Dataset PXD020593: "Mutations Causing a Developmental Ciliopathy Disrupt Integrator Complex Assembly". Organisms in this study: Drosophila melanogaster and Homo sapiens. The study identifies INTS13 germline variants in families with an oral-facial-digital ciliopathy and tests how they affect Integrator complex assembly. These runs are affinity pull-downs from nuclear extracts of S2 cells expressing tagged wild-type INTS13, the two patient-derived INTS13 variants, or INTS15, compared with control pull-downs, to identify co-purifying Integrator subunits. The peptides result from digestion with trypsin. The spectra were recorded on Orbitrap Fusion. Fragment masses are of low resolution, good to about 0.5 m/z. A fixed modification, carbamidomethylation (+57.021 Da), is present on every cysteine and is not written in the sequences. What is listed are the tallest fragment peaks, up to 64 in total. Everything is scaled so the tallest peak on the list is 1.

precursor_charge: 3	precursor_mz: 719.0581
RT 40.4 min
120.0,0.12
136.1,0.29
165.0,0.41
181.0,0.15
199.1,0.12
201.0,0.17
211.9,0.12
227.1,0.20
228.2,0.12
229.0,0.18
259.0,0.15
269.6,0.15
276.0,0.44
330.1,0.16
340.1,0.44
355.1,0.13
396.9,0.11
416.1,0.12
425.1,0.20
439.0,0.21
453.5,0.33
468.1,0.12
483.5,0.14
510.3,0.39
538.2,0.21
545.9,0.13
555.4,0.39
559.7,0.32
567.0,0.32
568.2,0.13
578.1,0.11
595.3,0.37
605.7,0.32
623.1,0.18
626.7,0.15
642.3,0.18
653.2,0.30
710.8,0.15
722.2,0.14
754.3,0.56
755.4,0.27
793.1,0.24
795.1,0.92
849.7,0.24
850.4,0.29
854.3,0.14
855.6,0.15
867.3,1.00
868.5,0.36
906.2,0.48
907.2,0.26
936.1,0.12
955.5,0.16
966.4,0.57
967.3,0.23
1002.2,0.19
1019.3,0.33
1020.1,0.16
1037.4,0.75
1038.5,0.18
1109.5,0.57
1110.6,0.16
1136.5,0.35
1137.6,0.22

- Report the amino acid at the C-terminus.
  Arginine (R)

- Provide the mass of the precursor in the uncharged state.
  That works out to 2154.152 Da: (m/z − 1.00728) × 3.

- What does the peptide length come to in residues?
  Peptide length = 18 residues.

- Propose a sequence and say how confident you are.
  M[Oxidation]QYQPELIVAVITDLLHR
Estimated confidence: 99%

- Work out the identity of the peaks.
  y3+ +LHR (425.1); y4+ +L (538.2); y4++ (269.6); y5+ +D (653.2); y6+ +T (754.3); y7+ +I (867.3); y8+ +V (966.4); y9+ +A (1037.4); y10+ +V (1136.5); y14++ (795.1); b2+ +M[Oxidation]Q (276.0); b3+ +Y (439.0); b4+ +Q (567.0); b6+ +PE (793.1); b7+ +L (906.2); b8+ +I (1019.3); b9++ +V (559.7); b10++ +A (595.3); y9-H2O++ or b8++ (510.3); b4+ isotope (568.2); y6+ isotope (755.4); y7+ isotope (868.5); b7+ isotope (907.2); y8+ isotope (967.3); b8+ isotope (1020.1); y9+ isotope (1038.5); y10+ isotope (1137.6)

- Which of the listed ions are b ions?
  b2, b3, b4, b6, b7, b8, b9 and b10.

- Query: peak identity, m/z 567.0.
  Ion b4+ is the peak at m/z 567.0: the first 4 residues (MQYQ), charge 1+.

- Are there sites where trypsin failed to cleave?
  Missed sites: 0.